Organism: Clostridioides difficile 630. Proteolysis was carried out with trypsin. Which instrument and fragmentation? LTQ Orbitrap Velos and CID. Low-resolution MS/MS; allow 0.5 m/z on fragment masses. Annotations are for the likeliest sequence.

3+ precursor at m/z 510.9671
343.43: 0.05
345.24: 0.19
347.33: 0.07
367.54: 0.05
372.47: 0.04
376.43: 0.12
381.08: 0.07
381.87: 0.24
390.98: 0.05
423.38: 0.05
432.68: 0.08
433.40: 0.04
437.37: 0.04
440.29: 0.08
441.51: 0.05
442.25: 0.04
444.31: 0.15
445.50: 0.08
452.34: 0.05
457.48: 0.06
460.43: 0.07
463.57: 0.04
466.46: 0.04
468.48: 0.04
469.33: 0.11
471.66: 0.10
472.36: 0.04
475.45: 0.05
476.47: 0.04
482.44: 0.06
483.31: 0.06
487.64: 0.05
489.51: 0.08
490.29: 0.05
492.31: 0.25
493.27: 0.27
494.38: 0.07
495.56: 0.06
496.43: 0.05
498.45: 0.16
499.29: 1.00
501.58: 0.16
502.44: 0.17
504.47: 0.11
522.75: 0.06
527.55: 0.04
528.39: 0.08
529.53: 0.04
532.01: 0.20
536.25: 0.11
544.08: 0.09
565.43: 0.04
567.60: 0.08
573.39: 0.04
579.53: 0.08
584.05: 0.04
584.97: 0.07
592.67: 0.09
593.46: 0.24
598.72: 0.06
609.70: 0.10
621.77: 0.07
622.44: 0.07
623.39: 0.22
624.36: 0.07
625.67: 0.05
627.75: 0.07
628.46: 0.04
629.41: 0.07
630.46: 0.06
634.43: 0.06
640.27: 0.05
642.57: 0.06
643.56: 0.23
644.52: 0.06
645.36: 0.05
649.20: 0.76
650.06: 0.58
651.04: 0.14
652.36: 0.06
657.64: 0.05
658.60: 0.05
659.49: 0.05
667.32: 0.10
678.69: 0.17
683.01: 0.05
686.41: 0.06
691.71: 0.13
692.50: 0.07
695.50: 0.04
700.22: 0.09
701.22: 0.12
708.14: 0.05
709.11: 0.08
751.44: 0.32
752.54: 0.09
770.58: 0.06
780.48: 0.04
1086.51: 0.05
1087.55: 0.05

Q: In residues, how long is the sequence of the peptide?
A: Its length is 14 residues.

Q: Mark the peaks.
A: 347.33 y_3, 376.43 y_6^2+, 381.87 b_8-H2O^2+, 460.43 y_4, 469.33 b_5, 532.01 y_9^2+, 536.25 b_10^2+, 579.53 y_10-H2O^2+, 623.39 y_5, 624.36 y_5 isotope, 643.56 y_12-H2O^2+, 649.20 b_12^2+, 667.32 b_7, 751.44 y_6, 752.54 y_6 isotope, 780.48 b_8

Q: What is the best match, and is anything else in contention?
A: LNGALPTIQYLISK - secure

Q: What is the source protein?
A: Phosphoglycerate kinase (pgk, Q181T8), residues 40 to 53.

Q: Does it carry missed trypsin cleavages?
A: No missed cleavages.

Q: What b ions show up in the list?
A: b5, b7, b8, b10 and b12.

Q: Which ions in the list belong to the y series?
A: y3, y4, y5, y6 and y9.